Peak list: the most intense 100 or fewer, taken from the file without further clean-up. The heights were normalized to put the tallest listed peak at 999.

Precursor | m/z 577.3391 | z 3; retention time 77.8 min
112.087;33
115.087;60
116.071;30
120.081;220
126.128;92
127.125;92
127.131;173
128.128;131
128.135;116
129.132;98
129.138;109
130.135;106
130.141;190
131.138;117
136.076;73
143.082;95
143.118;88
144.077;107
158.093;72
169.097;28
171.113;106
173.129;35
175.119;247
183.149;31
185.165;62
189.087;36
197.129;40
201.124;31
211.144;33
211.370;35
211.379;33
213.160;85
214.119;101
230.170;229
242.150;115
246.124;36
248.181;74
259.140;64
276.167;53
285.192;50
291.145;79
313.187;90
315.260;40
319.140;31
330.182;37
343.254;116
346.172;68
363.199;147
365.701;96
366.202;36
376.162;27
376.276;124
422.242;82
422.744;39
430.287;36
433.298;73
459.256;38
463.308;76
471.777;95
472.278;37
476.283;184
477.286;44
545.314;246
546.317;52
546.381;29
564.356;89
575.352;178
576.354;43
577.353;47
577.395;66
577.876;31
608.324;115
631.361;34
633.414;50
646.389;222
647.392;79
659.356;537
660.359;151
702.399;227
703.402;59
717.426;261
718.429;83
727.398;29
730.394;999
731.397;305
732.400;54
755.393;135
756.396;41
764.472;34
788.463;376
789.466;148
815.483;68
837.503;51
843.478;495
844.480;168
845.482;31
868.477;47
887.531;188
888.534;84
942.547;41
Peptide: (tmt)-ISDNALVAAAVLSTR - 99%
Precursor error: +1.0 ppm
Order not fixed by the main ion series: none
Annotation:
112.087 immonium R-NH3
115.087 internal AA-CO
126.128 reporter ion
127.125 reporter ion
127.131 reporter ion
128.128 reporter ion
128.135 reporter ion
129.132 reporter ion
129.138 reporter ion
130.135 reporter ion
130.141 reporter ion
131.138 reporter ion
143.082 internal AA
143.118 internal VA-CO
158.093 y1-NH3
171.113 internal VA
173.129 internal LS-CO
175.119 y1
185.165 internal LV-CO
189.087 internal ST
201.124 internal LS
213.160 internal LV
214.119 internal AAA
230.170 whole tag
242.150 internal VAA
259.140 y2-NH3
276.167 y2
313.187 internal VAAA
315.260 a1
343.254 b1
346.172 y3-NH3
363.199 y3
430.287 b2
459.256 y4-NH3
476.283 y4
477.286 y4 isotope
545.314 b3
546.317 b3 isotope
575.352 y5
576.354 y5 isotope
631.361 a4
646.389 y6
647.392 y6 isotope
659.356 b4
660.359 b4 isotope
702.399 a5
703.402 a5 isotope
717.426 y7
718.429 y7 isotope
730.394 b5
731.397 b5 isotope
732.400 b5 2nd isotope
788.463 y8
789.466 y8 isotope
815.483 a6
843.478 b6
844.480 b6 isotope
845.482 b6 2nd isotope
887.531 y9
888.534 y9 isotope
942.547 b7

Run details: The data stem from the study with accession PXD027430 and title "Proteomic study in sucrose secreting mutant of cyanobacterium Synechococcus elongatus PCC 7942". Species sampled: Synechococcus elongatus PCC 7942 = FACHB-805. Experimental condition: strain: PCC 7942. Digest: trypsin. Instrument of acquisition: Q Exactive HF.